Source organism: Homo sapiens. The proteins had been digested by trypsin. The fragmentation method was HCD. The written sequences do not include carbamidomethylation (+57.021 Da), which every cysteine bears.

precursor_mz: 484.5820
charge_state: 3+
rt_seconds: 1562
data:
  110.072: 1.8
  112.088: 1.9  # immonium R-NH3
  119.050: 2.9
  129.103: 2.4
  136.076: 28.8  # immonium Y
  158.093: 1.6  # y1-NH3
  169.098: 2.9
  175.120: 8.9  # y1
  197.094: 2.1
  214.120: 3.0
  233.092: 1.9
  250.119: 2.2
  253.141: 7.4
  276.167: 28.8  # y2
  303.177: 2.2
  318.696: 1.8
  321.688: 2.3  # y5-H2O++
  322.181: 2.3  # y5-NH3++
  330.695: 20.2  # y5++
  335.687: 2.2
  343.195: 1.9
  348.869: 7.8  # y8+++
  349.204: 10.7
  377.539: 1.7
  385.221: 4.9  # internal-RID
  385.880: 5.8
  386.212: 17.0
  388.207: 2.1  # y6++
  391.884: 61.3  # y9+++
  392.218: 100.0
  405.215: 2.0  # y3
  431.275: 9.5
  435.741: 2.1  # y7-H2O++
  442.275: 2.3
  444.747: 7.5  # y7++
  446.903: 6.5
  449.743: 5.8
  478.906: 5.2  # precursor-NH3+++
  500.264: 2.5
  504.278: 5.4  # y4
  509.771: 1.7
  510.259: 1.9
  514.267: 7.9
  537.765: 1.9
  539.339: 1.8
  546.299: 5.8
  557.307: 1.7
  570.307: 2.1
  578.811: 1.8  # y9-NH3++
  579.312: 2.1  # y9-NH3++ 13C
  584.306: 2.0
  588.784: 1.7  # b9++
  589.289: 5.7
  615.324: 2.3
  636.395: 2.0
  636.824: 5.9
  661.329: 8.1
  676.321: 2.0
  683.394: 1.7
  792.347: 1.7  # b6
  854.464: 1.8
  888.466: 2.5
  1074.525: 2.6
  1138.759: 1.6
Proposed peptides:
- YDERIDRVETR | 99%
Modified residues: none; Calculated monoisotopic mass: 1450.7165 Da; Mass error: +5.3 ppm; Explained intensity: 44%; Bond coverage: 9 of 10; Taxon: Homo sapiens; Neutral mass: 1450.724 Da